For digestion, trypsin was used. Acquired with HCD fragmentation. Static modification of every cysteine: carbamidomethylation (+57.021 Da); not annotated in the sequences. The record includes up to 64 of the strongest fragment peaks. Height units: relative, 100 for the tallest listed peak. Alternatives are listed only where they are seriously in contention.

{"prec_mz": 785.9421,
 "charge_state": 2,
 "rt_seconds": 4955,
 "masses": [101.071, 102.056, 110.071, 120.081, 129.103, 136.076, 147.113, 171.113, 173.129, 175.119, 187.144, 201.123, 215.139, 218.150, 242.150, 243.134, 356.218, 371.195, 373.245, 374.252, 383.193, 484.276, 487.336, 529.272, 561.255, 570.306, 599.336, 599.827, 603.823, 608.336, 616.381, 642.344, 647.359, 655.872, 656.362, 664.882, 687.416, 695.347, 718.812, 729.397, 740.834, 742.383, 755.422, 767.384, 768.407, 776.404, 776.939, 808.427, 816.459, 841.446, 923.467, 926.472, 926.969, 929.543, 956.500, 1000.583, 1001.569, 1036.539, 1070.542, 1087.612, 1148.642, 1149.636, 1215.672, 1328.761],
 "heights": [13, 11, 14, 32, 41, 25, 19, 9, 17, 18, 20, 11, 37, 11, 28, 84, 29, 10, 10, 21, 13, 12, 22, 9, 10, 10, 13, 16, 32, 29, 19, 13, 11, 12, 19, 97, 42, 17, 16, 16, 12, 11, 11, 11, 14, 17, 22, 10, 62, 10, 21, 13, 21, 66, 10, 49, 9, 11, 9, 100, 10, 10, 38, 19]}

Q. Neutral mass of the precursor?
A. Take the m/z, subtract 1.00728, multiply what remains by 2, and you get 1569.870 Da.

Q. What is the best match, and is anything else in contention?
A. LELQSALEAEIRAK
Assignment confidence: very strong

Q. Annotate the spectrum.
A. 1087.612 is y10 | 664.882 is y12++ | 243.134 is b2 | 929.543 is y8 | 816.459 is y7 | 1000.583 is y9 | 687.416 is y6 | 129.103 is y1-H2O | 1215.672 is y11 | 215.139 is a2 | 356.218 is b3 | 608.336 is y11++ | 242.150 is int(LQ) | 487.336 is y4 | 776.939 is p-H2O++ | 374.252 is y3 | 147.113 is y1 | 616.381 is y5 | 1328.761 is y12 | 656.362 is y12-NH3++ | 599.827 is y11-NH3++ | 729.397 is y13++ | 101.071 is Imm-Q | 642.344 is b6 | 599.336 is y11-H2O++ | 655.872 is y12-H2O++ | 484.276 is b4 | 218.150 is y2 | 201.123 is y2-NH3 | 102.056 is Imm-E | 371.195 is int(ELQ)

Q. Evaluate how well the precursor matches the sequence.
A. Computed m/z 785.9436, giving -1.9 ppm error.

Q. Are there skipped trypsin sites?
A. 1 found, after R12.

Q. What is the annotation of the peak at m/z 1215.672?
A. The annotation at m/z 1215.672 is y11, which stands for the last 11 residues (QSALEAEIRAK), charge 1+.

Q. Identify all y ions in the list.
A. y1, y2, y3, y4, y5, y6, y7, y8, y9, y10, y11, y12 and y13.